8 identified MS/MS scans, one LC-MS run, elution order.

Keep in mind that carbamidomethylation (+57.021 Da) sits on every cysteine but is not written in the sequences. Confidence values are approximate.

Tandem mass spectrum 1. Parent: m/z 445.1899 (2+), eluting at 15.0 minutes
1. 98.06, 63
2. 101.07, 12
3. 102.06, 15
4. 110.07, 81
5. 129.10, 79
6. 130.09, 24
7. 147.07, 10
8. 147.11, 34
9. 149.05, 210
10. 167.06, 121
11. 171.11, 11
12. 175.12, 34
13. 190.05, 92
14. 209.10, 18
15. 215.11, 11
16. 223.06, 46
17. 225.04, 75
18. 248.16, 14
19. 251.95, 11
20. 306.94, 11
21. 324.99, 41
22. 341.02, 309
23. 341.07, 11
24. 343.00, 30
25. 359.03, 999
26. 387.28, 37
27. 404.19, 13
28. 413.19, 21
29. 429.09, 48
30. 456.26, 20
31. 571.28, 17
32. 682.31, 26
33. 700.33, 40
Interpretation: [Acetyl]-M[Oxidation]EDAHTK, probability 0.90
Formula: C35H56N10O15S
Bond coverage: 5 of 6
Organism: Bombyx mori
Neutral mass: 888.365 Da
Peak labels: b(1)+ 190.05; Imm-H 110.07; y(1)-H2O+ 129.10; y(6)+ 700.33; y(1)+ 147.11; y(6)-H2O+ 682.31; y(1)-NH3+ 130.09; precursor-CH4SO++ 413.19; y(4)+ 456.26; y(5)+ 571.28; Imm-E 102.06; y(2)+ 248.16

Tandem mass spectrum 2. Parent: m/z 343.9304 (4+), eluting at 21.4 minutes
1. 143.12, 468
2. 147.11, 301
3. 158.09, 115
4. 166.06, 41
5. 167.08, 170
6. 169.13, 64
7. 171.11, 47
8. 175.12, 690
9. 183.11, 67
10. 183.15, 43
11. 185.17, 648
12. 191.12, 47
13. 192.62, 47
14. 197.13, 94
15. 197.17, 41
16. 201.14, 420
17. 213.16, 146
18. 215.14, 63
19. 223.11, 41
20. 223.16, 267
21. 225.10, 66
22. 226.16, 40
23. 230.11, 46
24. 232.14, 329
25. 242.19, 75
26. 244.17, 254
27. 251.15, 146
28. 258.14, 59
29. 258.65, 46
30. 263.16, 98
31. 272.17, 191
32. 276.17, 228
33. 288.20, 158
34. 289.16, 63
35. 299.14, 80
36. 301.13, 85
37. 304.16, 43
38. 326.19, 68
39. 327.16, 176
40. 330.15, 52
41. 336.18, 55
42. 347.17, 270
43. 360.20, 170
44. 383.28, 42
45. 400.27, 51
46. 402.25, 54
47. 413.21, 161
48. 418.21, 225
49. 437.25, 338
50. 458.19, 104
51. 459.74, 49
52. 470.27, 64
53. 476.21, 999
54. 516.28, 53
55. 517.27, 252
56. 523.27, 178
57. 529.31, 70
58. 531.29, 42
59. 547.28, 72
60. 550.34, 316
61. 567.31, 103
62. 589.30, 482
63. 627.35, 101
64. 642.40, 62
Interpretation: VNNCDKLEKPR, probability 0.90
Formula: C56H97N19O19S
Bond coverage: 5 of 10
Organism: Bombyx mori
Neutral mass: 1371.692 Da
Peak labels: y(1)+ 175.12; y(2)+ 272.17; y(1)-NH3+ 158.09; y(4)+ 529.31; y(5)+ 642.40; y(3)+ 400.27

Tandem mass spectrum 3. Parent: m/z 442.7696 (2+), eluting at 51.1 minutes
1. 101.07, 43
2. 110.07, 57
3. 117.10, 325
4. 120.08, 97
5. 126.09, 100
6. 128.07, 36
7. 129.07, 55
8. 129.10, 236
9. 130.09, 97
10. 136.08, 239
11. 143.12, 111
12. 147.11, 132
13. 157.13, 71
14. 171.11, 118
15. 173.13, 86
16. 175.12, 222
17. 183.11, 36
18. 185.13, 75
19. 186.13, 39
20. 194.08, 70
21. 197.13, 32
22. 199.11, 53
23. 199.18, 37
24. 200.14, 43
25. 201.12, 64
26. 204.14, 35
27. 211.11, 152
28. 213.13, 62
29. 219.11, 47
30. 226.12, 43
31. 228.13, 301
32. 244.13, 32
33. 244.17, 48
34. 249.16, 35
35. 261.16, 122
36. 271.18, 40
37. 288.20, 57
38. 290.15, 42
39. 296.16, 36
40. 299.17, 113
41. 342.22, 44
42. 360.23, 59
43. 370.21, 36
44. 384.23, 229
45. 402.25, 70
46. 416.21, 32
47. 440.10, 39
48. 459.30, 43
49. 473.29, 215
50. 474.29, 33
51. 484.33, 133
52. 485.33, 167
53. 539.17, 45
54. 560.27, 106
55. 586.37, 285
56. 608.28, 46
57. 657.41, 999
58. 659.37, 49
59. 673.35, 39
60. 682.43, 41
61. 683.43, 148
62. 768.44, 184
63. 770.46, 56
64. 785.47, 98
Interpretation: VQALANLR, probability 0.99
Formula: C38H69N13O11
Bond coverage: 6 of 7
Organism: Bombyx mori
Neutral mass: 883.525 Da
Peak labels: y(6)+ 657.41; b(2)+ 228.13; y(5)+ 586.37; y(1)+ 175.12; y(7)-NH3+ 768.44; b(2)-NH3+ 211.11; b(3)+ 299.17; y(7)+ 785.47; AL internal 185.13; AL-CO internal 157.13; y(3)+ 402.25; y(2)+ 288.20; Imm-Q 101.07; a(2)+ 200.14; a(3)+ 271.18; ALAN internal 370.21

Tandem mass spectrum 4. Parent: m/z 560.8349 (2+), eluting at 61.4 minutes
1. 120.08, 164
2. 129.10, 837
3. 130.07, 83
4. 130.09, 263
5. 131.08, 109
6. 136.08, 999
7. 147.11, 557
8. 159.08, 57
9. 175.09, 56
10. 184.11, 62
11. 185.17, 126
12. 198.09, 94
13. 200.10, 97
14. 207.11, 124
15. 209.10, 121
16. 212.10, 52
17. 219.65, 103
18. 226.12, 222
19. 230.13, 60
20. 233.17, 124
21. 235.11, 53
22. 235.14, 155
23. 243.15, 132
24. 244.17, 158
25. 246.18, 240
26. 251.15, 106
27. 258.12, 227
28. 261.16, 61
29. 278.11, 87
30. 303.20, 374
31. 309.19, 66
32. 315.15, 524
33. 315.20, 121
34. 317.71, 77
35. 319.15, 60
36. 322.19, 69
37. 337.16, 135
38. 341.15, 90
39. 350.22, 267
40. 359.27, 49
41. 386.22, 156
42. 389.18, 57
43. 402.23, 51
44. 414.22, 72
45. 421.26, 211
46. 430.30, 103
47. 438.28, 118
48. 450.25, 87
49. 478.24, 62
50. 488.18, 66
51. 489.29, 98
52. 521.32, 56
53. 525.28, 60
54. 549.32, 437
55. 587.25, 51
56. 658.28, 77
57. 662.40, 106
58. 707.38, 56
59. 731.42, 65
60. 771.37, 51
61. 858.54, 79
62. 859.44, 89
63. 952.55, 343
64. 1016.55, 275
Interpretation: YVDKIEILK, probability 0.85
Formula: C53H89N11O15
Bond coverage: 2 of 8
Organism: Bombyx mori
Neutral mass: 1119.655 Da
Peak labels: Imm-Y 136.08; y(1)-H2O+ 129.10; y(1)+ 147.11; y(1)-NH3+ 130.09; y(7)-NH3++ 421.26; a(2)+ 235.14; y(7)+ 858.54
Probable second peptide in the scan: VLHAQISAYNKPNEM[Oxidation]VALVK/4 at m/z 561.06, with y(2)+ 246.18; b(3)+ 350.22; y(3)+ 359.27; y(4)+ 430.30; b(5)+ 549.32; b(6)+ 662.40; y(9)+ 1016.55

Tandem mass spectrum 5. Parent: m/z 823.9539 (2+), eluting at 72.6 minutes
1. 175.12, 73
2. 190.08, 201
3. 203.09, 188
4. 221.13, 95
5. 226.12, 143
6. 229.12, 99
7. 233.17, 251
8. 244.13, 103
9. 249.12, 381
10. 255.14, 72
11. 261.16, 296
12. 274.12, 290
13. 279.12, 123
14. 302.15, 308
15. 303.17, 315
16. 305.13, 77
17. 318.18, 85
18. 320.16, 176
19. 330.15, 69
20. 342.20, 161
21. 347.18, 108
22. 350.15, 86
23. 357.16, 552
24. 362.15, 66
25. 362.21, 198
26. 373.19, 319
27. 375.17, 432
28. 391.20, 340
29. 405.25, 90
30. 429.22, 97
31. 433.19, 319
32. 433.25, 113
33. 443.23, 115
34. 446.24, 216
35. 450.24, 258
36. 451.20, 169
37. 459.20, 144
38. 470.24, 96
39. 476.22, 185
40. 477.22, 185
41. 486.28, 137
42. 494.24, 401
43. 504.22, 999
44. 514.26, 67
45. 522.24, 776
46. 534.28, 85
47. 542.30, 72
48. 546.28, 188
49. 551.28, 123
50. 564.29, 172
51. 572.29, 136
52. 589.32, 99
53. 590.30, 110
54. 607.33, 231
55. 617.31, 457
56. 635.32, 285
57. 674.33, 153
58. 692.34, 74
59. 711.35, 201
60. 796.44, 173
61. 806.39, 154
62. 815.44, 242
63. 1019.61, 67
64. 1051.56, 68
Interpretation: RDIENPGLGVPGGLPR, probability 0.90
Formula: C71H119N23O22
Bond coverage: 4 of 15
Organism: Bombyx mori
Neutral mass: 1645.893 Da
Peak labels: precursor-NH3++ 815.44; y(1)+ 175.12; y(2)-NH3+ 255.14; b(10)+ 1051.56; y(11)+ 1019.61; b(4)+ 514.26

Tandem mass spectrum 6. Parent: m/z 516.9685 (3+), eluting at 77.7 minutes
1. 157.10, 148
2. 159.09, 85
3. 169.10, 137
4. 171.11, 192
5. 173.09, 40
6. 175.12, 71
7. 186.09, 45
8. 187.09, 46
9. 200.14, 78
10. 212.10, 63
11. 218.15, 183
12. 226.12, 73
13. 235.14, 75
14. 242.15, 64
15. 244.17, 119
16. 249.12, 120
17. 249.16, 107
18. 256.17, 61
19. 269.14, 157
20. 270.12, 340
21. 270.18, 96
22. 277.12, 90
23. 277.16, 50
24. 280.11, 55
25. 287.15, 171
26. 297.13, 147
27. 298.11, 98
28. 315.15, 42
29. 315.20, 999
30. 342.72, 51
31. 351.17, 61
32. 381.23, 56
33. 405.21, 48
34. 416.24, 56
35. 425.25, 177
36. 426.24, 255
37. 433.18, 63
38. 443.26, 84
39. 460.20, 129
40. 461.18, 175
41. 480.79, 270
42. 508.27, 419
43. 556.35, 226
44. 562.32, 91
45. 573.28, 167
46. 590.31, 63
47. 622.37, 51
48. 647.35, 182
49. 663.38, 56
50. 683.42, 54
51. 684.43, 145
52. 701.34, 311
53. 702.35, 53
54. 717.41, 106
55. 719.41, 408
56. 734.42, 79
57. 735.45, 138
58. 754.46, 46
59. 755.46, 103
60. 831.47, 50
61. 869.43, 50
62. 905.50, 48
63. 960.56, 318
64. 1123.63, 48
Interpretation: GVVAVYPQLQLHPK, probability 0.99
Formula: C73H117N19O18
Bond coverage: 8 of 13
Neutral mass: 1547.884 Da
Peak labels: y(8)+ 960.56; y(8)++ 480.79; b(2)+ 157.10; y(6)+ 735.45; y(2)+ 244.17; y(9)++ 562.32; b(3)+ 256.17; y(3)+ 381.23; y(5)+ 622.37; y(9)+ 1123.63

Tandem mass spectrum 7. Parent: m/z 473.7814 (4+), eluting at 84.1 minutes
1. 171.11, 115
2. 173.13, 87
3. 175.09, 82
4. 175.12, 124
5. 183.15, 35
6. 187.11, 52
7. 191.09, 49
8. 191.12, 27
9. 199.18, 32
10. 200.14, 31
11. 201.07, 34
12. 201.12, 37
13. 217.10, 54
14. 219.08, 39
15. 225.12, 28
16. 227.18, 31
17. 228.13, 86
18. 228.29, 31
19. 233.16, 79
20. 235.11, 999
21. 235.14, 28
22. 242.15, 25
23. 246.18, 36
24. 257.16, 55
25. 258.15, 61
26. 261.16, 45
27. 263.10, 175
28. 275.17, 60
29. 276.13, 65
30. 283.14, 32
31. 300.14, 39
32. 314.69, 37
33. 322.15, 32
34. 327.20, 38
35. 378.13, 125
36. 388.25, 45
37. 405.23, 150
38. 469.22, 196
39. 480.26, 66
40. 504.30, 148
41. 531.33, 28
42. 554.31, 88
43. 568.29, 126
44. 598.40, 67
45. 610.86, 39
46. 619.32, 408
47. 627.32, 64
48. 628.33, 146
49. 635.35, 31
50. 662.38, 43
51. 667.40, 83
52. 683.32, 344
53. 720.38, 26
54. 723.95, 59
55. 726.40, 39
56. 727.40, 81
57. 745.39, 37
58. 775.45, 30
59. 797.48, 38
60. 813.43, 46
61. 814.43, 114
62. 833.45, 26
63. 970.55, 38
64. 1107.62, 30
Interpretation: AVGAFILLHDKEPIIQK, probability 0.99
Formula: C89H146N22O23
Bond coverage: 11 of 16
Organism: Bombyx mori
Neutral mass: 1891.096 Da
Peak labels: b(2)+ 171.11; y(9)++ 554.31; b(3)+ 228.13; y(11)++ 667.40; y(5)+ 598.40; y(2)-NH3+ 258.15; y(2)+ 275.17; y(12)++ 723.95; y(2)-H2O+ 257.16; y(3)+ 388.25; y(10)++ 610.86; y(8)+ 970.55; y(13)++ 797.48; a(3)+ 200.14; y(9)+ 1107.62
Probable second peptide in the scan: DFDVFM[Oxidation]R/2 at m/z 473.21, with y(1)+ 175.12; b(2)+ 263.10; y(2)+ 322.15; b(3)+ 378.13; y(3)+ 469.22; y(4)+ 568.29; y(5)+ 683.32

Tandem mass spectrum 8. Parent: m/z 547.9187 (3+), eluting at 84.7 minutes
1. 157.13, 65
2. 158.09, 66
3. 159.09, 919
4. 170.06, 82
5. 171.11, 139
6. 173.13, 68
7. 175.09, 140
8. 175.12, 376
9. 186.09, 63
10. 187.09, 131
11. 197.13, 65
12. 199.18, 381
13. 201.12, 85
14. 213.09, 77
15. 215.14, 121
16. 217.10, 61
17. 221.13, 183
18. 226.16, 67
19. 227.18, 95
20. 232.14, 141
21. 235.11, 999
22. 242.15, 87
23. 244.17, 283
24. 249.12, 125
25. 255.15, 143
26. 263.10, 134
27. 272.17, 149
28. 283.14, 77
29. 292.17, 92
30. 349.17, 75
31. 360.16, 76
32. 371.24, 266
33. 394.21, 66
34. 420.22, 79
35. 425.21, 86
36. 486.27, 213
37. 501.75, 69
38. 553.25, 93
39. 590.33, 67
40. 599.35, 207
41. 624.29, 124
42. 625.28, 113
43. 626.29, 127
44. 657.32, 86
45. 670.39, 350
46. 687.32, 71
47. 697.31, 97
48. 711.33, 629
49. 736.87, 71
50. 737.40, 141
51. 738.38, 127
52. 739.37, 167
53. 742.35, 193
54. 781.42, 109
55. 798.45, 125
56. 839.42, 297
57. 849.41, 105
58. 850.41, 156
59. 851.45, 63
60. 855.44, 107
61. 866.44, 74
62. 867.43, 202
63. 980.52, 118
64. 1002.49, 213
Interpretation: DFETFYKSACFAR, probability 0.99
Formula: C75H104N18O22S
Bond coverage: 7 of 12
Organism: Bombyx mori
Neutral mass: 1640.734 Da
Peak labels: a(2)+ 235.11; y(6)+ 711.33; y(1)+ 175.12; y(7)+ 839.42; y(8)+ 1002.49; b(2)+ 263.10; y(5)+ 624.29; y(4)+ 553.25; y(7)++ 420.22; y(8)++ 501.75; y(1)-NH3+ 158.09
Probable second peptide in the scan: IEQGSAAWQALDVPR/3 at m/z 547.62, with y(2)+ 272.17; y(3)+ 371.24; y(4)+ 486.27; y(5)+ 599.35; b(7)+ 657.32; y(6)+ 670.39; y(7)+ 798.45

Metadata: Origin (species): Bombyx mori. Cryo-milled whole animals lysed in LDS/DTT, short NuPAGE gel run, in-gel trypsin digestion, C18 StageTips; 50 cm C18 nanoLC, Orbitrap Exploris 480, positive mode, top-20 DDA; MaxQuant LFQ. Experimental condition: material: whole animal; time: pupa, day 3 post-pupation; stage: pupa. The proteins were cleaved with trypsin. The mass spectrometer used was Orbitrap Exploris 480, with HCD as the fragmentation method.